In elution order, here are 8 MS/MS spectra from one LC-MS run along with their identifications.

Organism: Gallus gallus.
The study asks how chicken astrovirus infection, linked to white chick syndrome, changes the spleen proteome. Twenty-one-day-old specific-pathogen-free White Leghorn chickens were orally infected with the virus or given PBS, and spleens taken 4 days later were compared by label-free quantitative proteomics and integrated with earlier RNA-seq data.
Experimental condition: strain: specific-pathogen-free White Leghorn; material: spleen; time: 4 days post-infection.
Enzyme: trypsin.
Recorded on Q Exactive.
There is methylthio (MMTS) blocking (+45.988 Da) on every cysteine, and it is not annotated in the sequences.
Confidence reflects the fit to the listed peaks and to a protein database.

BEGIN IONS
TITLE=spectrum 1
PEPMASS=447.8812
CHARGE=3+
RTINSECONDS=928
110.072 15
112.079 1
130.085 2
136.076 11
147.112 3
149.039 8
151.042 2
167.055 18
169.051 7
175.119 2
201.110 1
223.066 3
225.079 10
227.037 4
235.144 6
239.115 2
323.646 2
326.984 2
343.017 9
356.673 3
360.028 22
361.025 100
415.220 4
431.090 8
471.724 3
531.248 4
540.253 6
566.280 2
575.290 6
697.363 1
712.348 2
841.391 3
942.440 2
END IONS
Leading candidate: YVHTEHGGSQAR - 99%
Monoisotopic mass: 1340.6222 Da
Assignments:
imm H 110.072
imm Y 136.076
y1 175.119
a2 235.144
y9^2 471.724
y10-18^2 531.248
y10^2 540.253
y6 575.290
y7 712.348
y8 841.391
y9 942.440

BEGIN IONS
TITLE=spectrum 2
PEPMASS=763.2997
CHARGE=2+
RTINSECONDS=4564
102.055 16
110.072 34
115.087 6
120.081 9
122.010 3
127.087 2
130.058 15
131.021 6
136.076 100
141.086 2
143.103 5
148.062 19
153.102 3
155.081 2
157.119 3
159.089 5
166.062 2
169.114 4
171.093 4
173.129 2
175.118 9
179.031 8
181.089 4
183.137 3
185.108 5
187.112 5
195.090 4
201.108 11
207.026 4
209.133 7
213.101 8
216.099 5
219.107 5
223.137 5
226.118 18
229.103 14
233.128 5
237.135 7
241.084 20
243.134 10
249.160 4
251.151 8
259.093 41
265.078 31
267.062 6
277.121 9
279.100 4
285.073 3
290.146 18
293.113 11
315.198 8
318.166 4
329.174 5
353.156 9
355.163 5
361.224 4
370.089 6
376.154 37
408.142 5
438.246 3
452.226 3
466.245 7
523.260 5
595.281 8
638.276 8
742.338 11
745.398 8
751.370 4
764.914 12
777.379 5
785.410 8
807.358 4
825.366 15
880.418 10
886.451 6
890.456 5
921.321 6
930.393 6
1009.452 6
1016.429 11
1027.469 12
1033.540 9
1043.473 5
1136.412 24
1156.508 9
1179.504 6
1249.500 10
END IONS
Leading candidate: GCYEDAVHSGALEE - 99%
Monoisotopic mass: 1524.5861 Da | Species: Gallus gallus
Assignments:
imm E 102.055
imm H 110.072
imm Y 136.076
y1 148.062
a2 179.031
b2 207.026
int SGA 216.099
y2-18 259.093
int HSGA 353.156
b3 370.089
int YED 408.142
y7 742.338
b8 921.321
y10-18 1009.452
y10 1027.469
b11 1136.412
y11 1156.508
b12 1249.500

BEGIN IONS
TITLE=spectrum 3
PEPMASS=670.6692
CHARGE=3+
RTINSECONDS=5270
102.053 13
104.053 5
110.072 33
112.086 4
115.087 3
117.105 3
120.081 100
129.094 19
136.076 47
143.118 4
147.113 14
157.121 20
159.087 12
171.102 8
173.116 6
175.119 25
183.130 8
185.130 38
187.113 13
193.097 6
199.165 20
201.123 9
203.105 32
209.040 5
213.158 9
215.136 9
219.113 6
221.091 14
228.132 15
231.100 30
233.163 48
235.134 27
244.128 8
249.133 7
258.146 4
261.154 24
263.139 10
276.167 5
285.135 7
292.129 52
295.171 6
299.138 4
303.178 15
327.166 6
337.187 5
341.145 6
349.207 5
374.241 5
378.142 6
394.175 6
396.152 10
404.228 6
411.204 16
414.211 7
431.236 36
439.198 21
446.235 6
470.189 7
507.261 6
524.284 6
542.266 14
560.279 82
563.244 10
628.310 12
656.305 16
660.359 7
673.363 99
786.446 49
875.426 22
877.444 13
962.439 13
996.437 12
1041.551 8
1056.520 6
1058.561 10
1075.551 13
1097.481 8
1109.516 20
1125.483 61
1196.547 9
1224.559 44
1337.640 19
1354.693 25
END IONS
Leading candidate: FLEEHPGGEEVLLEQAGR - 99%
Monoisotopic mass: 2008.9854 Da | Species: Gallus gallus
Assignments:
imm E 102.053
imm H 110.072
imm R-17 112.086
imm F 120.081
y1 175.119
int VL 213.158
a2 233.163
y3 303.178
y6^2 337.187
int PGGE 341.145
int EEH-18 378.142
int EEH 396.152
y4-17 414.211
y4 431.236
int PGGEE 470.189
y5-18 542.266
y5 560.279
b10^2 563.244
a5 628.310
b5 656.305
y6 673.363
y7 786.446
y16^2 875.426
b9 996.437
b10 1125.483
b11 1224.559
b12 1337.640
y13 1354.693

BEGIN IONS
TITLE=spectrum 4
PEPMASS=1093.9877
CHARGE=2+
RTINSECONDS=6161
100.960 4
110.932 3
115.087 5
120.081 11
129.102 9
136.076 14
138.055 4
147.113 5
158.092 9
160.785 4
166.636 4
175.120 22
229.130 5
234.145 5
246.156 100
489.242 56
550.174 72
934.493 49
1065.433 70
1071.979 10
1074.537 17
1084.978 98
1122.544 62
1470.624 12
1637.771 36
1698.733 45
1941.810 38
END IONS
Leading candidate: RCEDTSVIDYELIDQDAR - 90%
Monoisotopic mass: 2185.9620 Da | Species: Gallus gallus
Assignments:
imm Y 136.076
y1-17 158.092
y1 175.120
y2-17 229.130
y2 246.156
y4 489.242
b4 550.174
b9 1065.433
p-18^2 1084.978
y9 1122.544
b12 1470.624
b14 1698.733
b16 1941.810

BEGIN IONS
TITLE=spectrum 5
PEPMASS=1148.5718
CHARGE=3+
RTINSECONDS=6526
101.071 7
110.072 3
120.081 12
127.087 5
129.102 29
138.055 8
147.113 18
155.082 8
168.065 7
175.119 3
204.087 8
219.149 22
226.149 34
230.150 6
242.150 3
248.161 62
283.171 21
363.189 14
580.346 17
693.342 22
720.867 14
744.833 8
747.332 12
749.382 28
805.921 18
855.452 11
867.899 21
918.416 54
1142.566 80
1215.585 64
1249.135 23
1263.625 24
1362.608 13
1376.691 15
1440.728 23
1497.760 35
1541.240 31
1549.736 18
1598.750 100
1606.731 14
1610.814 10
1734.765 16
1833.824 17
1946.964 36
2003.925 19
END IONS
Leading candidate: VFVSEEGAEREEMLQVLGPKPSLPQGASDDTK - 90%
Monoisotopic mass: 3442.6926 Da | Species: Gallus gallus
Assignments:
imm Q 101.071
imm F 120.081
int GP-28 127.087
y1-18 129.102
y1 147.113
int GP 155.082
a2 219.149
y2-18 230.150
int LQ 242.150
y2 248.161
y3 363.189
y14^2 720.867
b13^2 747.332
y15^2 749.382
y16^2 805.921
y17^2 855.452
b15^2 867.899
y9 918.416
p-18^3 1142.566
y12 1215.585
b23^2 1263.625
b12 1362.608
y14 1440.728
y15 1497.760
b29^2 1541.240
y29^2 1549.736
b30^2 1598.750
b14 1606.731
y16 1610.814
b17 1946.964

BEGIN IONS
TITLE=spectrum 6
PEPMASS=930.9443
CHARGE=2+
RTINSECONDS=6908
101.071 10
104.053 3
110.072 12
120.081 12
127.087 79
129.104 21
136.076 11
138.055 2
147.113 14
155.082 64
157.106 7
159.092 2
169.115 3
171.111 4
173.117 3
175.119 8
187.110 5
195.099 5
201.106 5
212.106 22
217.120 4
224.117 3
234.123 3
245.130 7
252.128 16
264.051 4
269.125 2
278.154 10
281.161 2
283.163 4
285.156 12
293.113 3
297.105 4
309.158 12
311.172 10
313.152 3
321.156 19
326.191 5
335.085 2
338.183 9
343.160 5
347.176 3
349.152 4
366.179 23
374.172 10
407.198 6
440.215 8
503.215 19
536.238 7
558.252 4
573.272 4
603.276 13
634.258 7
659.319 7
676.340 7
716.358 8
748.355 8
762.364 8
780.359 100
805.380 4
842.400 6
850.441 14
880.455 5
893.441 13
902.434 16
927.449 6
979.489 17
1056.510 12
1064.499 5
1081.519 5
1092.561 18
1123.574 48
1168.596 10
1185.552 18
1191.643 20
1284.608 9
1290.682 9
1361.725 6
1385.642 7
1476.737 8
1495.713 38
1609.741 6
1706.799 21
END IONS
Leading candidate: GPPNPNVEYIPFEEMK - 99%
Monoisotopic mass: 1859.8764 Da | Species: Gallus gallus
Assignments:
imm M 104.053
imm F 120.081
a2 127.087
imm Y 136.076
y1 147.113
b2 155.082
b3-18 234.123
int PF 245.130
y2 278.154
int EY 293.113
int PPN 309.158
int PNV 311.172
a4 338.183
int NVE 343.160
b4-17 349.152
b4 366.179
int PFE 374.172
y3 407.198
int PNVE 440.215
int PFEE 503.215
y4 536.238
int PNVEY 603.276
int PFEEM 634.258
b7-17 659.319
b7 676.340
int PNVEYI 716.358
y12^2 748.355
y6-18 762.364
y6 780.359
b8 805.380
y7 893.441
y15^2 902.434
y8 1056.510
b10-17 1064.499
b10 1081.519
y9 1185.552
y10 1284.608
y12 1495.713
y13 1609.741
y14 1706.799

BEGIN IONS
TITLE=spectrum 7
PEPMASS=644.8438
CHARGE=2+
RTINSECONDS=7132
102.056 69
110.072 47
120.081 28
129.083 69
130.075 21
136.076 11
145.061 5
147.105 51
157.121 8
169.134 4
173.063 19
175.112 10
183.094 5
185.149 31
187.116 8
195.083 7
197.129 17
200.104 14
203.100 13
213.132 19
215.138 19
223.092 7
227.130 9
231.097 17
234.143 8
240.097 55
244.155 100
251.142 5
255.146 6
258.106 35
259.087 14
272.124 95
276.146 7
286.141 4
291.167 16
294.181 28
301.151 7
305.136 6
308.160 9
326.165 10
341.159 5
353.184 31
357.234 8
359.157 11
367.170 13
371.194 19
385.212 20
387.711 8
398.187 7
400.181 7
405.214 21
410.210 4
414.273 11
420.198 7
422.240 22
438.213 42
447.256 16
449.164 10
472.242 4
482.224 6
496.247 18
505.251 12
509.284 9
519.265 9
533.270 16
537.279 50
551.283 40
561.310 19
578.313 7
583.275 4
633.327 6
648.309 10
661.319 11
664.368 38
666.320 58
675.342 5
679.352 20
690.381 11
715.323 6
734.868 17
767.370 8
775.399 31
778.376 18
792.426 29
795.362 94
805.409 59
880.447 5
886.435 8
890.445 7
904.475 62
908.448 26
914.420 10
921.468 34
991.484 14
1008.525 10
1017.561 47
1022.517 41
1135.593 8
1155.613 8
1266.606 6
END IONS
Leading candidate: DGVLVDEFGLPK - 90%
Monoisotopic mass: 1287.6711 Da | Species: Gallus gallus
Assignments:
imm E 102.056
imm F 120.081
a2 145.061
b3 272.124
b4 385.212
y4 414.273
y9^2 509.284
y6 690.381
y7 805.409
y8 904.475
b9-18 914.420
y9 1017.561

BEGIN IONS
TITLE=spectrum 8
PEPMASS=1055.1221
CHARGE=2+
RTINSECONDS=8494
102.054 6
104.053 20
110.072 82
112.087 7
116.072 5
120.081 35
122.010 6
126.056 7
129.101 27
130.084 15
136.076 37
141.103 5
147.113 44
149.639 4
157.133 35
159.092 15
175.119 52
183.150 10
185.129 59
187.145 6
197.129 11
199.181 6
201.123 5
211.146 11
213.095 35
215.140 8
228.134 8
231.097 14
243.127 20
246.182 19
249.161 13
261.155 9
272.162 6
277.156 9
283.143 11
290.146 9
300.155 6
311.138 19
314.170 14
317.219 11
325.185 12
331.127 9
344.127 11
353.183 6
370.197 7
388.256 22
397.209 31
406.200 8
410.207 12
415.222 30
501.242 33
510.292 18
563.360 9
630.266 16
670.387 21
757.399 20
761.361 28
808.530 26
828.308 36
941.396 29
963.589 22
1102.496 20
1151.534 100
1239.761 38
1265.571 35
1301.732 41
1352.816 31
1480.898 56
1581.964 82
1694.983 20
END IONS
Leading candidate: AIETLTGALFQRPPLIAAVK - 99%
Monoisotopic mass: 2108.2358 Da | Species: Gallus gallus
Assignments:
imm E 102.054
imm R-17 112.087
imm F 120.081
y1-18 129.101
y1-17 130.084
y1 147.113
a2 157.133
int PL-28 183.150
b2 185.129
int TL-28 187.145
int TL-18 197.129
int PL 211.146
int TL 215.140
int ET 231.097
y2 246.182
int LTG 272.162
b3 314.170
y3 317.219
y4 388.256
b4-18 397.209
b4 415.222
b5-18 510.292
int PPLIAA 563.360
b8 757.399
y8 808.530
y11 1239.761
b12 1301.732
y14 1480.898
y15 1581.964